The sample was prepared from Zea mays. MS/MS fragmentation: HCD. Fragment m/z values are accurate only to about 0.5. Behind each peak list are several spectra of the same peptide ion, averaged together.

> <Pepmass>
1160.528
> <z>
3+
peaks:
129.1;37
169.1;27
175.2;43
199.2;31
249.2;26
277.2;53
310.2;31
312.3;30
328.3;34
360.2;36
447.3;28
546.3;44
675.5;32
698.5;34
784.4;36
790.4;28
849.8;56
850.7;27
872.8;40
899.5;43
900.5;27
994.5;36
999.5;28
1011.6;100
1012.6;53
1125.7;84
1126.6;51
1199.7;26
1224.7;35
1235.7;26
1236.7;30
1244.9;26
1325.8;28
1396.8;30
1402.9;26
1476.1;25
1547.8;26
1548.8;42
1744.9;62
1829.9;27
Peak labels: 175.2 = y1 +R | 312.3 = y2 +H | 698.5 = y5 +WTV | 1011.6 = y8 +PSE | 1125.7 = y9 +N | 1224.7 = y10 +V | 1325.8 = y11 +T | 1396.8 = y12 +A | 1829.9 = y17 | 1244.9 = y23 2+ | 1012.6 = y8 isotope | 1126.6 = y9 isotope
Peptide: AMPTEFAEDSPFDLVSSSGDATVNPSEWTVHR
ID confidence: 90%
Modifications: none | Intensity explained: 36% | Backbone bonds with an ion: 10 of 31